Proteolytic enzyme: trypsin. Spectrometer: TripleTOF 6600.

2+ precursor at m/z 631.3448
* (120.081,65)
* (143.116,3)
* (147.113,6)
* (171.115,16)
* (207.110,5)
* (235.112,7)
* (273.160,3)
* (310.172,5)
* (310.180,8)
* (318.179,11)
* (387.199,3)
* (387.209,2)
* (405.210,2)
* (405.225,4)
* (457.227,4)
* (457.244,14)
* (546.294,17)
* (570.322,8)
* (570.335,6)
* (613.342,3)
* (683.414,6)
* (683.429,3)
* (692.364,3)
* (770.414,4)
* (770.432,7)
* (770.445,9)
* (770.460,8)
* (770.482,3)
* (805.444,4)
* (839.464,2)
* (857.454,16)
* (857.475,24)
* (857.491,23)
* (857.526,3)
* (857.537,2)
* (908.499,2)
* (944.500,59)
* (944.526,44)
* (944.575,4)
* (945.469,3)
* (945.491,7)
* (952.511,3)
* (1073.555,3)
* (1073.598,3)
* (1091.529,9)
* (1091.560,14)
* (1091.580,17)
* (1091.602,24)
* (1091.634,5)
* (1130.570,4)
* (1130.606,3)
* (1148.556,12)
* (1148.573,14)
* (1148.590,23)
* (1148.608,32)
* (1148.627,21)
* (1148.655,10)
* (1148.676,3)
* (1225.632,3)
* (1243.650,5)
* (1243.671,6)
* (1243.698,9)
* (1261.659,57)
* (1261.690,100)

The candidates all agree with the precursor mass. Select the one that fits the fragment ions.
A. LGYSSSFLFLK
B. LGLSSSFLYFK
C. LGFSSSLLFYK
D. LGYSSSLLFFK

Choose C, LGFSSSLLFYK.

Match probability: 0.99
Marked peaks: imm(F) = 120.081, a2 = 143.116, y1 = 147.113, b2 = 171.115, y2 = 310.180, b3 = 318.179, b4-H2O = 387.199, b4 = 405.210, y3 = 457.244, y9++ = 546.294, y4 = 570.335, y5 = 683.414, b7 = 692.364, y6 = 770.445, b8 = 805.444, y7-H2O = 839.464, y7 = 857.475, y8 = 944.500, b9 = 952.511, y9-H2O = 1073.555, y9 = 1091.580, y10-H2O = 1130.606, y10 = 1148.590, p = 1261.690